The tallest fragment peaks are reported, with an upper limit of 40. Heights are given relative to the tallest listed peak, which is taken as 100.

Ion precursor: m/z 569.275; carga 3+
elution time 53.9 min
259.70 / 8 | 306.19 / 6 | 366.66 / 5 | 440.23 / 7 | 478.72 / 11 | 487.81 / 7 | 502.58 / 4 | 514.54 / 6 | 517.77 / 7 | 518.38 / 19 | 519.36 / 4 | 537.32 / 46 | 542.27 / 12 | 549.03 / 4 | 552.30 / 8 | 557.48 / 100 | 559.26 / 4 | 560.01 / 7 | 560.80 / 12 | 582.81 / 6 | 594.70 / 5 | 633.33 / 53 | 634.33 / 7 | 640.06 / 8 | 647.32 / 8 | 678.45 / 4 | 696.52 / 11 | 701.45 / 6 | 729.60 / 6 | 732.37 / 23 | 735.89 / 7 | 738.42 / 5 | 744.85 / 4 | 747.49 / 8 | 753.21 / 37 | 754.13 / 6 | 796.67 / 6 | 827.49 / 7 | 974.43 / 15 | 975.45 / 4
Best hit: VIEEAPSTFVDPDMR (0.99)
Monoisotopic mass: 1704.8029 Da
Intensity explained: 48%
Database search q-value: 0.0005
Assigned peaks: 306.19 (y(2)); 518.38 (y(4)); 259.70 (y(4)^2); 633.33 (y(5)); 732.37 (y(6)); 366.66 (y(6)^2); 440.23 (y(7)^2); 582.81 (y(10)^2); 747.49 (y(13)^2); 542.27 (b(5)); 827.49 (b(8)); 974.43 (b(9)); 487.81 (b(9)^2); 537.32 (b(10)^2); 738.42 (y(13)-18^2); 478.72 (b(9)-18^2); 519.36 (y(4) 13C); 975.45 (b(9) 13C)

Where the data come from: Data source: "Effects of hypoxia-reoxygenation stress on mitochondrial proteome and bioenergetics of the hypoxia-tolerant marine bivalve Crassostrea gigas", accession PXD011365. The material is from Magallana gigas. Experimental condition: material: gill mitochondria. The enzyme used for digestion was trypsin. Fragmentation | CID. Fragment tolerance: 0.5 m/z.